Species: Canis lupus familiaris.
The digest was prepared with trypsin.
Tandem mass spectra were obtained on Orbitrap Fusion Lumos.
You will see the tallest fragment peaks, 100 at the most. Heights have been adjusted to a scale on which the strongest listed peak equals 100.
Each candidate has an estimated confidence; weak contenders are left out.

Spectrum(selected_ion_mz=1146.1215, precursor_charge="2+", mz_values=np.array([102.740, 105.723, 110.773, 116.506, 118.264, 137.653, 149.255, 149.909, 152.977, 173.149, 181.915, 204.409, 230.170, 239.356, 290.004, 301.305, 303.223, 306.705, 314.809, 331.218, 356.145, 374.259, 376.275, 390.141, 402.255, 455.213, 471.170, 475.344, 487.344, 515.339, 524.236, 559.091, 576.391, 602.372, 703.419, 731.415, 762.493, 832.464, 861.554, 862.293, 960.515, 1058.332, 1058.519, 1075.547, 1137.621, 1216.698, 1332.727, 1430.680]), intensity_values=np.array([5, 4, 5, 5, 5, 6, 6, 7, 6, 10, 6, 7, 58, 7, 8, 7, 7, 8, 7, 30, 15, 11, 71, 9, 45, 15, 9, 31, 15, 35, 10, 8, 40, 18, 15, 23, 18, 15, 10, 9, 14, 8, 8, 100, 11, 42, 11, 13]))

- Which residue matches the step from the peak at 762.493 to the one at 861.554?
  The residue matching the gap of 99.061 is valine (V), residue mass 99.068.

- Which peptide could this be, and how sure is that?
  (+229.16)-TALSETQDPEEVSVTVK(+229.16), secure

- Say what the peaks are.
  1075.547 b8
376.275 y1
230.170 whole tag
402.255 b2
1216.698 y9
576.391 y3
515.339 b3
475.344 y2
331.218 b1
731.415 b5
602.372 b4
762.493 y5
832.464 b6
703.419 a5
455.213 internal PEEV
487.344 a3
356.145 internal PEE
960.515 b7
1430.680 b11
374.259 a2
861.554 y6
471.170 internal DPEE
1058.519 b8-NH3
303.223 a1